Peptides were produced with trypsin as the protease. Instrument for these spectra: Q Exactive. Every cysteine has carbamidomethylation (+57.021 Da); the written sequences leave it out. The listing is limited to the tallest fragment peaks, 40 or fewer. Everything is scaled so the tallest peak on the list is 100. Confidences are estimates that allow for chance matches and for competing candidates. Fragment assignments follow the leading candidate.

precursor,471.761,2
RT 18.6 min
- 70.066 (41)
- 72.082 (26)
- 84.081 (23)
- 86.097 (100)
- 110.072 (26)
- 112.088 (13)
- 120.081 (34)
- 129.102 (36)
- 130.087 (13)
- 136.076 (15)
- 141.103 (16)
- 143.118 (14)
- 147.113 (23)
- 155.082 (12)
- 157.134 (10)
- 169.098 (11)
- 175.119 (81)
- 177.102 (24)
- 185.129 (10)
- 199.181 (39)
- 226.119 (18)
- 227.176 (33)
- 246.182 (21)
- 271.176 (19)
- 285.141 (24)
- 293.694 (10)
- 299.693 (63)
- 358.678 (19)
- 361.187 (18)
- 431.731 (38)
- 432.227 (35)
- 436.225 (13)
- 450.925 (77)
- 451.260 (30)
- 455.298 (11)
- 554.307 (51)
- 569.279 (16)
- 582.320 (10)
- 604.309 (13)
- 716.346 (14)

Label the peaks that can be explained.
* 147.113 = y1 +K
* 569.279 = y5
* 285.141 = y5^2
* 716.346 = y6 +F
* 358.678 = y6^2
* 227.176 = b2 +LL
* 129.102 = y1-H2O
* 130.087 = y1-NH3
* 199.181 = a2
* 84.081 = imm. K-NH3
* 86.097 = imm. L/I
* 110.072 = imm. H
* 120.081 = imm. F

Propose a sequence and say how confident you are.
LLFHGNNK - almost certain

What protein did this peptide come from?
Diaminopimelate decarboxylase (lysA, Q0RD94), residues 140 to 147.

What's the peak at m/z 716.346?
m/z 716.346 is assigned as y6, that is, the last 6 residues (FHGNNK), charge 1+.